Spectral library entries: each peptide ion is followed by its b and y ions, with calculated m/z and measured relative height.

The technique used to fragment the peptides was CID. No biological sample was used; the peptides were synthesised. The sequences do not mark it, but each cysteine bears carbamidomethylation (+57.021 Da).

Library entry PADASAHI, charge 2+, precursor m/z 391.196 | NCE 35
132.102 3 y1
169.097 20 b2
269.161 8 y2
284.124 14 b3
325.648 100 b7²⁺
340.198 5 y3
355.161 9 b4
427.230 9 y4
442.193 2 b5
498.267 13 y5
513.230 8 b6
613.294 69 y6
650.289 11 b7
684.331 28 y7

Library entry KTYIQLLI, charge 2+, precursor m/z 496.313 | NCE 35
230.150 2 b2
245.186 11 y2
358.270 9 y3
374.224 18 b6²⁺
393.213 3 b3
430.766 100 b7²⁺
486.329 28 y4
506.297 13 b4
599.413 3 y5
634.356 17 b5
747.440 42 b6
762.476 1 y6
860.524 75 b7
863.524 2 y7

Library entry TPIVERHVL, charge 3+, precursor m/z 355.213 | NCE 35
132.102 2 y1
199.108 4 b2
231.170 3 y2
262.669 3 y4²⁺
312.192 1 b3
368.229 4 y3
376.724 10 y6²⁺
417.235 9 b7²⁺
433.266 37 y7²⁺
466.769 10 b8²⁺
481.793 100 y8²⁺
653.373 2 y5
752.441 2 y6

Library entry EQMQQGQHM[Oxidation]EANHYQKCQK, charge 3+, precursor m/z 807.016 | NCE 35
258.108 3 b2
275.171 3 y2
435.202 7 y3
496.243 7 y7²⁺
517.208 2 b4
553.264 5 y8²⁺
563.297 3 y4
588.783 7 y9²⁺
691.356 6 y5
702.288 2 b6
726.822 9 y11²⁺
795.351 100 y12²⁺
830.346 1 b7
854.419 8 y6
859.380 5 y13²⁺
864.846 4 b14²⁺
887.891 54 y14²⁺
928.876 2 b15²⁺
951.920 14 y15²⁺
991.478 8 y7
992.923 2 b16²⁺
1015.950 8 y16²⁺
1072.938 7 b17²⁺
1081.470 32 y17²⁺
1105.521 8 y8
1114.440 2 b9
1136.968 5 b18²⁺
1176.558 2 y9
1305.600 2 y10

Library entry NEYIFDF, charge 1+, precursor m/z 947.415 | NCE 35
281.113 2 y2
407.156 100 b3
428.182 6 y3
520.240 80 b4
541.266 18 y4
667.309 55 b5
704.329 23 y5
782.336 70 b6
833.372 5 y6

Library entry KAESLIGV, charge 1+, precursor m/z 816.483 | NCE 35
288.192 1 y3
329.182 6 b3
401.276 4 y4
416.214 3 b4
529.298 29 b5
617.350 1 y6
642.382 100 b6
688.388 1 y7
699.404 25 b7

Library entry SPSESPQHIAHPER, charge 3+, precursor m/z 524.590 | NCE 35
175.119 2 y1
185.092 7 b2
269.640 1 y4²⁺
272.124 2 b3
304.162 1 y2
305.159 1 y5²⁺
361.701 2 y6²⁺
401.167 16 b4
425.688 7 b8²⁺
430.230 6 y7²⁺
482.230 5 b9²⁺
488.199 5 b5
494.260 2 y8²⁺
538.273 8 y4
542.786 20 y9²⁺
586.302 67 y10²⁺
609.310 17 y5
650.823 19 y11²⁺
694.339 100 y12²⁺
699.326 8 b13²⁺
713.310 2 b7
722.394 5 y6
742.866 3 y13²⁺
850.369 3 b8
859.453 3 y7
987.512 1 y8

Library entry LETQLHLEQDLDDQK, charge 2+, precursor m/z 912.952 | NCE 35
275.171 15 y2
390.198 15 y3
472.240 12 b4
505.225 8 y4
585.324 15 b5
604.301 8 b10²⁺
618.309 35 y5
620.794 19 y10²⁺
660.843 8 b11²⁺
677.336 8 y11²⁺
718.357 8 b12²⁺
722.383 50 b6
733.336 27 y6
741.365 12 y12²⁺
775.870 31 b13²⁺
791.889 85 y13²⁺
835.467 46 b7
839.900 35 b14²⁺
856.410 23 y14²⁺
861.395 23 y7
964.510 31 b8
990.437 50 y8
1092.568 27 b9
1103.521 77 y9
1207.595 54 b10
1240.580 100 y10
1320.679 27 b11
1353.664 27 y11
1435.706 38 b12
1550.733 92 b13
1678.792 19 b14

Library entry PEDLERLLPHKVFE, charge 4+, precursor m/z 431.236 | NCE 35
148.060 9 y1
227.103 6 b2
295.129 4 y2
330.179 1 y5²⁺
342.130 15 b3
370.682 7 b6²⁺
378.706 26 y6²⁺
380.229 7 y9³⁺
400.884 18 b10³⁺
443.582 16 b11³⁺
455.214 9 b4
460.938 43 y11³⁺
476.605 10 b12³⁺
483.766 14 b8²⁺
499.280 38 y12³⁺
522.292 17 y4
525.628 100 b13³⁺
532.293 33 b9²⁺
542.295 35 y13³⁺
600.822 7 b10²⁺
634.362 2 y10²⁺
659.351 6 y5
664.870 5 b11²⁺
690.904 2 y11²⁺
714.404 2 b12²⁺
740.357 9 b6
748.417 2 y12²⁺
756.404 14 y6
853.441 2 b7
869.488 4 y7
966.525 5 b8

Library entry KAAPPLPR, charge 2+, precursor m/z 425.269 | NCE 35
175.119 4 y1
184.618 1 b4²⁺
200.139 8 b2
271.176 18 b3
272.172 7 y2
290.184 25 y5²⁺
325.703 8 y6²⁺
338.213 1 b7²⁺
361.221 2 y7²⁺
368.229 6 b4
385.256 2 y3
482.309 16 y4
578.366 4 b6
579.361 100 y5
650.398 68 y6
675.419 2 b7
721.436 82 y7